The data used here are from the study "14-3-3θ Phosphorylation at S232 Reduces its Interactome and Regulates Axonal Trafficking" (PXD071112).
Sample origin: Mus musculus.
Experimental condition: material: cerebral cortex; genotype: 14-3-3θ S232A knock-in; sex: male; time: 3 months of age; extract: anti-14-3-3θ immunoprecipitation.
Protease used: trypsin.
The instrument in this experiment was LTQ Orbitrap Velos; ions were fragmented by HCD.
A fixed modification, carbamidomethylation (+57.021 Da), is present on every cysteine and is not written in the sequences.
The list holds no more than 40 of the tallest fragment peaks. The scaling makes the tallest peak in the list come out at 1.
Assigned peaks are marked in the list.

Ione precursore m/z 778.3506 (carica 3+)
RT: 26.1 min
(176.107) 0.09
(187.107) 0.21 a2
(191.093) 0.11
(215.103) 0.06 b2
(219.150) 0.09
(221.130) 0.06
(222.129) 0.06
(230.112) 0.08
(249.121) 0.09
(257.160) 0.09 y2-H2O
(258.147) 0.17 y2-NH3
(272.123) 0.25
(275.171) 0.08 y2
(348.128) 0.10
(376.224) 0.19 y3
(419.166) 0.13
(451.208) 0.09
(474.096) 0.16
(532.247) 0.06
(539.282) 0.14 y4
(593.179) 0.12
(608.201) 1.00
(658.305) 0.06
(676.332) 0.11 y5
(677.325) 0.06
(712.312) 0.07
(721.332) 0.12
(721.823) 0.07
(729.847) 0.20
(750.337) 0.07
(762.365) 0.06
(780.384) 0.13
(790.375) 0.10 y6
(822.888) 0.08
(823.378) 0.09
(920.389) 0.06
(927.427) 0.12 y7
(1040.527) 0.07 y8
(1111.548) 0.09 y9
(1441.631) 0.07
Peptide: DVFTCSVM[Oxidation]HEALHNHYTQK
Chance of being right: 95%
PTMs: oxidation on M8
Explained intensity: 28%
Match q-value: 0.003
Residues whose order the peaks leave open: D1-V2, F3-E10, Q18-K19